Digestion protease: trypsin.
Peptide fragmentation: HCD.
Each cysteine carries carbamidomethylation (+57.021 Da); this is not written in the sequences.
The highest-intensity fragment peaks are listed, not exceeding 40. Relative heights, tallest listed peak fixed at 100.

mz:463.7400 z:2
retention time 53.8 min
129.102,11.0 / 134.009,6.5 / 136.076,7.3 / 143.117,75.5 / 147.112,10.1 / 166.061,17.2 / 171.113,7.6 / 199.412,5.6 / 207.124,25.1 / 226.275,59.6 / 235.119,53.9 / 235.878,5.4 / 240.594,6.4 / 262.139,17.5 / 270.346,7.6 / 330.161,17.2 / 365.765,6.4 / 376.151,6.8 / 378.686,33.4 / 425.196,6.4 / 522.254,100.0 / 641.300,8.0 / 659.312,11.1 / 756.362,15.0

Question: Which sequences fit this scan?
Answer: GIPHPYDK [secure]

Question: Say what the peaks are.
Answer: 522.25 [y4]; 143.12 [a2]; 235.12 [int. PH]; 378.69 [y6^2]; 207.12 [int. PH-28]; 262.14 [y2]; 330.16 [y5^2]; 756.36 [y6]; 659.31 [y5]; 129.10 [y1-18]; 147.11 [y1]; 641.30 [y5-18]; 171.11 [b2]; 136.08 [imm. Y]; 376.15 [int. PYD]

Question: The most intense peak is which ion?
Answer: At m/z 522.254 the ion is y4, which denotes the last 4 residues (PYDK), charge 1+.

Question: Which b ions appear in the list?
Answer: b2.

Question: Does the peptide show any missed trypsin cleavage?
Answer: None were missed.